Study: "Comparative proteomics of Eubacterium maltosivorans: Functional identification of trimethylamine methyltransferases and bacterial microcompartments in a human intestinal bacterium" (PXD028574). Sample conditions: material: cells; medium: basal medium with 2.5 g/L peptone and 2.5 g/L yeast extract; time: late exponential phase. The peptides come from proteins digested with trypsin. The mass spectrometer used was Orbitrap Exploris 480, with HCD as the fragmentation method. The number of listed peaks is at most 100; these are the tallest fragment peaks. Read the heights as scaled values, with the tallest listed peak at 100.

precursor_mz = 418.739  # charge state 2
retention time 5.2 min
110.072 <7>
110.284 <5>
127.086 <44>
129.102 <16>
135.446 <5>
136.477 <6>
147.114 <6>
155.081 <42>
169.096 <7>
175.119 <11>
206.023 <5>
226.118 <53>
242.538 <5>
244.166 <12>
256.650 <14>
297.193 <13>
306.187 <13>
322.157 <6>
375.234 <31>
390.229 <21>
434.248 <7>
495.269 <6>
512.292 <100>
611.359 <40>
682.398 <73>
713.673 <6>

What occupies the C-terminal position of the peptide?
Arginine, i.e. R.

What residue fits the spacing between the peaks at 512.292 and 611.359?
Gap: 99.067 | Match: valine (V) | Residue mass: 99.068

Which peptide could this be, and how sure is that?
* GPAVHSLR | confident

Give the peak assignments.
y4 (512.29), y6 (682.40), b3 (226.12), a2 (127.09), b2 (155.08), y5 (611.36), y3 (375.23), y7 2+ (390.23), y4 2+ (256.65), y5 2+ (306.19), y1 (175.12), immonium H (110.07), internal PA (169.10), y4-NH3 (495.27)

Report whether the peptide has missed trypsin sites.
None present.

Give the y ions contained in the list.
y1, y3, y4, y5, y6 and y7.